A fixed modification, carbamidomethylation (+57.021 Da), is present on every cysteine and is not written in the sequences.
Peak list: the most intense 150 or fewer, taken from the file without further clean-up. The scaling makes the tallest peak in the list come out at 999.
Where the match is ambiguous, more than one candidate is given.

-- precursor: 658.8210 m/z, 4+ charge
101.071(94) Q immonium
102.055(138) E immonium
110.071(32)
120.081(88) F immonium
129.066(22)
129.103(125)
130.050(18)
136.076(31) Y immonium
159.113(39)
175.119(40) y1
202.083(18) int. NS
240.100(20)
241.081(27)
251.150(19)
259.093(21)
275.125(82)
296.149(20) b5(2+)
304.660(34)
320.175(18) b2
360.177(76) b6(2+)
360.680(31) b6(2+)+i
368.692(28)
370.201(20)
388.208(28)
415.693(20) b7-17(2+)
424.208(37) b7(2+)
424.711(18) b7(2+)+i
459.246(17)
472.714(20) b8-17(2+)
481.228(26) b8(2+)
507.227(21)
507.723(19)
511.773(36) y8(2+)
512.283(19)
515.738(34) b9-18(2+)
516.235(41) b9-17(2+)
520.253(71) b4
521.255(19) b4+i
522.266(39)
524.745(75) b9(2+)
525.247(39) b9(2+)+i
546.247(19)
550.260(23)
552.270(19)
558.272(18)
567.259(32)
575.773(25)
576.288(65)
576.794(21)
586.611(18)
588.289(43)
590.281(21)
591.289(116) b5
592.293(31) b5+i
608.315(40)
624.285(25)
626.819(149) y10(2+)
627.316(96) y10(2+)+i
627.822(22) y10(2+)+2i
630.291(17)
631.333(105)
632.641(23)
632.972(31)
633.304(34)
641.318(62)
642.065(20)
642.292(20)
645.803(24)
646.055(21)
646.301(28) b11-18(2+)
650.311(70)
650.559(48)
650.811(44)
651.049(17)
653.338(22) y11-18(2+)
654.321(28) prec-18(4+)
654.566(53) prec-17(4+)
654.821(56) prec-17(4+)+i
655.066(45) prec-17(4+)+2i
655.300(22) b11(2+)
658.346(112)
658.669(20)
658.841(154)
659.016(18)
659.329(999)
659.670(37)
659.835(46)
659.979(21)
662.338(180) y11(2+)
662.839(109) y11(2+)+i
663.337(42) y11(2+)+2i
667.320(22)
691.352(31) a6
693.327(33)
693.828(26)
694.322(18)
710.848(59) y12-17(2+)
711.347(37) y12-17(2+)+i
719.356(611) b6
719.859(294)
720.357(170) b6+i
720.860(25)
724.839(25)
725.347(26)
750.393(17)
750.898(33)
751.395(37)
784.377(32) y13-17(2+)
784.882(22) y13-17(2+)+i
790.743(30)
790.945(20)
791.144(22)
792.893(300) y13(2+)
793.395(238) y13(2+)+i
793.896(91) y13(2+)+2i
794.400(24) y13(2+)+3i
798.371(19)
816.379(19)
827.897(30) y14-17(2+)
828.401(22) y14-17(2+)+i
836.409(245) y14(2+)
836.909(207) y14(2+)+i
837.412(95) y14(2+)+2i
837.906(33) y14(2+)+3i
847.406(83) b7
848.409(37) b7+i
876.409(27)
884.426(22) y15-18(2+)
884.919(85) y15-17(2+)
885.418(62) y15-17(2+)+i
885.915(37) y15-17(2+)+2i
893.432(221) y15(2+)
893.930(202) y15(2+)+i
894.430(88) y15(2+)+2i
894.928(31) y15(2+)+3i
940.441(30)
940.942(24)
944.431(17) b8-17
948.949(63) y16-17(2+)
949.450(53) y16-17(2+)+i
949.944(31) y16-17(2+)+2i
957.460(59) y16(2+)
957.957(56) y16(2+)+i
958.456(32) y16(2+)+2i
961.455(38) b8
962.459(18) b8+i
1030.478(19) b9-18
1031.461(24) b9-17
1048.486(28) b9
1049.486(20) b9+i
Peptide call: YRAEAQQNSFNATEAAKERYER (firm, 99%)
Modifications: none | Formula: C111H170N36O39 | Error: +4.7 ppm | Bonds covered: 11 of 21 | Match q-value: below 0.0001 | Observed mass: 2631.255 Da | Order taken from the database: Y1-R2, A3-E4, F10-N11, T13-E14, A15-E21

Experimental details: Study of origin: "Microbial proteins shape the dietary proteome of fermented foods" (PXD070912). Bead-beating lysis in 5% SDS, S-Trap digestion with trypsin, 1 µg peptides on 75 cm PepMap C18 nanoLC, 140 min gradient, Orbitrap Exploris 480 DDA top-15. Cleaved with trypsin. Instrument: Orbitrap Exploris 480 (fragmentation by HCD).